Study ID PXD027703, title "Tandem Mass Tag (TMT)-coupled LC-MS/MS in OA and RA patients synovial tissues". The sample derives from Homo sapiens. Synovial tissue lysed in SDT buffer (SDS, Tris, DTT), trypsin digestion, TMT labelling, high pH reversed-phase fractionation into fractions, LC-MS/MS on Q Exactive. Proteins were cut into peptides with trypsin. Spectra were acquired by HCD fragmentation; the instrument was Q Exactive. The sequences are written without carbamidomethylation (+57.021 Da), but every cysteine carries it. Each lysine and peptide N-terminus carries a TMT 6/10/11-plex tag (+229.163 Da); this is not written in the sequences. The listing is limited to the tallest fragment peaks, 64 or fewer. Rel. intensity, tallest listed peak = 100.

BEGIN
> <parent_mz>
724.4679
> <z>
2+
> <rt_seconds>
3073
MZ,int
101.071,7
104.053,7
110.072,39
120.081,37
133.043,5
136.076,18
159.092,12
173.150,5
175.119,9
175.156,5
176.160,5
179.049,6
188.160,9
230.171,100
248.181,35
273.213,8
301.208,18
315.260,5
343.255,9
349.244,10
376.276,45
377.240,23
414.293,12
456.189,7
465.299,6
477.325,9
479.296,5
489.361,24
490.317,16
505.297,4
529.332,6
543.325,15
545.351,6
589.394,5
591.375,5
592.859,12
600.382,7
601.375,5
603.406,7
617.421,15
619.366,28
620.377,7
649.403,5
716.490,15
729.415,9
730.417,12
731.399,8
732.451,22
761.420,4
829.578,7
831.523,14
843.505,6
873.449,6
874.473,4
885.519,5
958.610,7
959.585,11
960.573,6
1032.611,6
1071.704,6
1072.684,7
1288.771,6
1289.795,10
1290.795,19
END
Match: FLELVQLK
Match confidence: 99%
Modified residues: only the fixed ones
Formula: C64[13C]8H120N12[15N]2O16
Error: -0.2 ppm
Cleavages seen: 7 of 7
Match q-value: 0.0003
Species: Homo sapiens
Order taken from the database: none
Peak identities: y1 376.276, y2 489.361, y3 617.421, y4 716.490, y5 829.578, y6 958.610, y7 1071.704, b1 377.240, b2 490.317, b3 619.366, b4 732.451, b5 831.523, b6 959.585, a1 349.244, a3 591.375, immonium Q 101.071, immonium F 120.081, whole tag 230.171